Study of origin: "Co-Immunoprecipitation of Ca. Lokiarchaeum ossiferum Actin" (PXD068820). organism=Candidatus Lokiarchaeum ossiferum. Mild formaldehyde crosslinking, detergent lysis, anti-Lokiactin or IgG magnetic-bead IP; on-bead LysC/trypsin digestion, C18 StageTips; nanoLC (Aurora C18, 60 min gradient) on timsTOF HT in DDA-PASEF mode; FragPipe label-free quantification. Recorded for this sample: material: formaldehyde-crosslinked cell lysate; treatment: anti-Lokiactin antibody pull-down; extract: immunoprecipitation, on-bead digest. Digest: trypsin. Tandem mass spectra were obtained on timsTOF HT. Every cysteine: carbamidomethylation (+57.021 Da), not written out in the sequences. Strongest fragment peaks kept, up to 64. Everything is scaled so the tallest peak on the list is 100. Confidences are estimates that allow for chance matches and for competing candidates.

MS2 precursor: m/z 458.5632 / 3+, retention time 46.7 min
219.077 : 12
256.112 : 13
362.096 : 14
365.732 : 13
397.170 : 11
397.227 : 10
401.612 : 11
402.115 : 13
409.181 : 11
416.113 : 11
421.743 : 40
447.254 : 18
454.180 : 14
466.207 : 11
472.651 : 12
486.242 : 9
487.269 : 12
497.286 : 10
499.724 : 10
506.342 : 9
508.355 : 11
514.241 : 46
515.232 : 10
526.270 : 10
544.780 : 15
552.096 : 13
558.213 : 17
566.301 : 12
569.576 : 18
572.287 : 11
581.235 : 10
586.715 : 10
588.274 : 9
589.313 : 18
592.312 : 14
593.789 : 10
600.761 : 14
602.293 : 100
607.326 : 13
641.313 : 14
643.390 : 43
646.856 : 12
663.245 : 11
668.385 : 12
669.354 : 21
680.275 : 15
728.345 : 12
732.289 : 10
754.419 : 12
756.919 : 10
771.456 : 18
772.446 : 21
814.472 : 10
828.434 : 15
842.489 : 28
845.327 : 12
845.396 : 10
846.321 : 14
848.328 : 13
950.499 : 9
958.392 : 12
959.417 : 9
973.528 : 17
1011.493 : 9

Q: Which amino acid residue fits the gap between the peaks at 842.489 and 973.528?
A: The residue matching the gap of 131.039 is methionine (M), residue mass 131.040.

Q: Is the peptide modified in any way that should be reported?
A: The answer is no.

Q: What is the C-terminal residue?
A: Residue: lysine (K).

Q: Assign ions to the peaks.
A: 421.743 (y7^2+) | 487.269 (y8^2+) | 497.286 (int(HFLV)) | 506.342 (y4) | 544.780 (y9^2+) | 593.789 (y10-NH3^2+) | 602.293 (y10^2+) | 643.390 (y5) | 754.419 (y6-NH3) | 771.456 (y6) | 842.489 (y7) | 973.528 (y8)

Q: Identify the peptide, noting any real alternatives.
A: GIDDMAQHFLVK
Confidence: 0.99

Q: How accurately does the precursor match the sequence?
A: By calculation the m/z is 458.5676, which means an error of -9.6 ppm.

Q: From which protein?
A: Thermosome subunit alpha (NEF87_003649, A0ABY6HV21), residues 296 to 307.

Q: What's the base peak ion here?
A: Assignment for m/z 602.293: y10^2+, i.e. the last 10 residues (DDMAQHFLVK), charge 2+.